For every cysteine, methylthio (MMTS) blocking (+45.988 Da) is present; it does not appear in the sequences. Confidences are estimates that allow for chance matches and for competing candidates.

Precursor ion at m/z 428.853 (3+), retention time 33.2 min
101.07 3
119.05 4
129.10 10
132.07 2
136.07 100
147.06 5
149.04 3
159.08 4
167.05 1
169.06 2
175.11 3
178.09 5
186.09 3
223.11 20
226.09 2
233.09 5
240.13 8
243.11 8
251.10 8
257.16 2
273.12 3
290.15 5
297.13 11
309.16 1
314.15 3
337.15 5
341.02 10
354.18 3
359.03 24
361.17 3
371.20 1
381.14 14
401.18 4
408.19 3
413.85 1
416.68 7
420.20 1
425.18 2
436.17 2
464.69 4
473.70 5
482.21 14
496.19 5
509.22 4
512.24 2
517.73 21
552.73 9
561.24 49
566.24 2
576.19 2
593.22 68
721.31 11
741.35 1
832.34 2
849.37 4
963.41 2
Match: YSANQKPDCGR
Certainty: 99%
Modifications: only the fixed ones
Bonds covered: 7 of 10
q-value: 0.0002
Order not shown by the fragments: P7-D8, C9-R11
Annotation: 381.14 is y3, 593.22 is y5, 721.31 is y6, 849.37 is y7, 963.41 is y8, 482.21 is y8++, 517.73 is y9++, 561.24 is y10++, 251.10 is b2, 576.19 is y5-NH3, 832.34 is y7-NH3, 416.68 is y7-NH3++, 473.70 is y8-NH3++, 509.22 is y9-NH3++, 552.73 is y10-NH3++, 233.09 is b2-H2O, 223.11 is a2, 159.08 is int(SA), 243.11 is int(NQ), 273.12 is int(SAN), 314.15 is int(ANQ), 371.20 is int(NQK), 401.18 is int(SANQ), 101.07 is imm Q, 136.07 is imm Y

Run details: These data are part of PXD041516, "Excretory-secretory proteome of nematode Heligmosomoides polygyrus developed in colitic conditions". In terms of species, the sample is from Heligmosomoides polygyrus bakeri. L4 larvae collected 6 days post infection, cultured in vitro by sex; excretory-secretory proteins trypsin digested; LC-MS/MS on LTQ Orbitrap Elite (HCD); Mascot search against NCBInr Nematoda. Sample details: material: excretory-secretory products; time: L4 stage (6 days post infection). The enzyme used for digestion was trypsin. MS/MS acquired on LTQ Orbitrap Elite.